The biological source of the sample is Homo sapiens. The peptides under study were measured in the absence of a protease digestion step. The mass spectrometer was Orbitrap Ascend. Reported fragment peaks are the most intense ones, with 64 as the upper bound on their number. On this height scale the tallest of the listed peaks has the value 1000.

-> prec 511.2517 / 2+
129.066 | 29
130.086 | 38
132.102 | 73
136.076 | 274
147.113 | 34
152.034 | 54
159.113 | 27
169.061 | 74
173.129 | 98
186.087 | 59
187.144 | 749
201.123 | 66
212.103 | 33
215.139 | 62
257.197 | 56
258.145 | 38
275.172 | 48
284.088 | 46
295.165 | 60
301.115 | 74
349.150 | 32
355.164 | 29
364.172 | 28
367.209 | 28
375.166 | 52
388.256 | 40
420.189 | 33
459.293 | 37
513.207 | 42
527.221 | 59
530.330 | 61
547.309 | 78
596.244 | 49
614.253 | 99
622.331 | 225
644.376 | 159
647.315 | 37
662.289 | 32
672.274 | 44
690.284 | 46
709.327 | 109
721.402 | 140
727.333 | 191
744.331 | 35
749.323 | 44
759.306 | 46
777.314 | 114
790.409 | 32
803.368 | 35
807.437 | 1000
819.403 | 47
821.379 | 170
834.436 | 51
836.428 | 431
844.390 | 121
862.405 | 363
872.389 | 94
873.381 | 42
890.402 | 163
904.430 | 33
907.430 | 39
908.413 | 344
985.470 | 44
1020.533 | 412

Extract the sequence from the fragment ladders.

The precursor at m/z 511.2517, charge 2+, has a neutral mass of 1020.489 Da.

y ions, from the C-terminus, starting at water plus a proton (19.018):
y1 132.102: +113.084 = L/I
y2 295.165: +163.063 = Y
y? 647.315: +352.150 = residues left unassigned
y? 821.379: +174.064 = a mass that would fit A + C, or S + S
y? 908.413: +87.034 = S
The last y ion falls 113.08 short of MH+, which corresponds to L/I

Reading the b ions from the N-terminus, with a proton (1.007) as the start:
b2 201.123: +200.116 = a mass that would fit L/I + S, or T + V
b? 727.333: +526.210 = residues left unassigned
b? 890.402: +163.069 = Y
MH+ minus water minus the last b ion: 113.08 = L/I

These steps get as far as LS[174.064 Da][352.150 Da]YL, leaving the gaps open. L = Leu or Ile.

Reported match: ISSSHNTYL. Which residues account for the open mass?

174.064 = SS (calculated 174.064)
352.150 = HNT (calculated 352.150)
The peptide's calculated mass is 1020.488 Da.

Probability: 99%
Annotation: 132.102: y1 +L; 295.165: y2 +Y; 647.315: y5 +HNT; 821.379: y7 +SS; 908.413: y8 +S; 201.123: b2 +IS; 727.333: b7; 364.172: b7^2; 890.402: b8 +Y; 803.368: y7-H2O; 709.327: b7-H2O; 355.164: b7-H2O^2; 872.389: b8-H2O; 873.381: b8-NH3; 173.129: a2; 862.405: a8; 136.076: immonium Y
Looks chimeric with: TIYNAAIQK, charge 2, m/z 511.29; its peaks: 147.113: y1; 215.139: b2; 275.172: y2; 388.256: y3; 459.293: y4; 530.330: y5; 644.376: y6; 807.437: y7